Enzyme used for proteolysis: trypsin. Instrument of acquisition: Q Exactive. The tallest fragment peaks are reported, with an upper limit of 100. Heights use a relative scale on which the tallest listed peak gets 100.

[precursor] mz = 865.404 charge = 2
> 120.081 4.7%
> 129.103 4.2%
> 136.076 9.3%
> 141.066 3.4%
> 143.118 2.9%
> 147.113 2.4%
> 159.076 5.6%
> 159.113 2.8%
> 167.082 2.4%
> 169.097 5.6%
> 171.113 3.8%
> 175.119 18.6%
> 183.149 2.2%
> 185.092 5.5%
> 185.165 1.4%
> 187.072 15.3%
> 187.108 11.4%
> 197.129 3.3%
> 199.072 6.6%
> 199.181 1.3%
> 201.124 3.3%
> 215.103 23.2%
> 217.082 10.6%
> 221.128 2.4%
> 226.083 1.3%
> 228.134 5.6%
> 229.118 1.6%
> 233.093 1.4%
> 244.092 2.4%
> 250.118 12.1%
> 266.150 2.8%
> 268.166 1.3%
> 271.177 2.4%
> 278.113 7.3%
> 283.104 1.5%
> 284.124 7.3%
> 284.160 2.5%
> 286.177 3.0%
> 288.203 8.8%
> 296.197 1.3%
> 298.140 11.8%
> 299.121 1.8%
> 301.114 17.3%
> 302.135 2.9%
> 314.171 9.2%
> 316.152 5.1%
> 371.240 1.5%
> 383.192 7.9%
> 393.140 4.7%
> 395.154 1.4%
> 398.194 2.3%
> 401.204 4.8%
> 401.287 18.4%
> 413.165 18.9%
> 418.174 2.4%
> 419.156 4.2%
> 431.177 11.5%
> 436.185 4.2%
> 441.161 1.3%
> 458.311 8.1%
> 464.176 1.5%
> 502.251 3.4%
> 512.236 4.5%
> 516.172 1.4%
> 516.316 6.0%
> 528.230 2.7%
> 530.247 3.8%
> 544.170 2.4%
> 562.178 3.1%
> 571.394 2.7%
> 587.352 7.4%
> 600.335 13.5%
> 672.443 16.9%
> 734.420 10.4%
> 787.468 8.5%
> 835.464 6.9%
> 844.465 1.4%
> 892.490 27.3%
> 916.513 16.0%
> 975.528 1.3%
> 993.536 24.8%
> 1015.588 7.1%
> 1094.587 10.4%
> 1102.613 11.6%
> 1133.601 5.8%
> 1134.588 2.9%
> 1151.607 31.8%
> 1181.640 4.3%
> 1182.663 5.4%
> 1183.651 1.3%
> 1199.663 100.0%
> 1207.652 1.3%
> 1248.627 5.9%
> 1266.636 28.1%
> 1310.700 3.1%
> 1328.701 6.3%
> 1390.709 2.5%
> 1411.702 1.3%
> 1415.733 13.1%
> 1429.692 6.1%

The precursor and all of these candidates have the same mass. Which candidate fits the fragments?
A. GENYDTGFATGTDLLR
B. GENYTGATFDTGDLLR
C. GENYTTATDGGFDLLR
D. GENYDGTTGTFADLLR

D.

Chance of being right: 99%
Fragment annotation:
y1: 175.119
y2: 288.203
y3: 401.287
y4: 516.316
y5: 587.352
y6: 734.420
y7: 835.464
y8: 892.490
y9: 993.536
y10: 1094.587
y11: 1151.607
y12: 1266.636
y13: 1429.692
b2: 187.072
b3: 301.114
b4: 464.176
y2-NH3: 271.177
y9-H2O: 975.528
y11-H2O: 1133.601
y11-NH3: 1134.588
y12-H2O: 1248.627
b3-H2O: 283.104
b5-NH3: 562.178
a2: 159.076
a4: 436.185
int NYD: 393.140
imm F: 120.081
imm Y: 136.076
Likely interfering peptide: VDVSEPSVEDTIGILR (2+, m/z 864.95): b2 215.103, b3 314.171, b4 401.204, y4 458.311, b5 530.247, y5 571.394, y6 672.443, y7 787.468, y8 916.513, y10 1102.613, y11 1199.663, y12 1328.701, y13 1415.733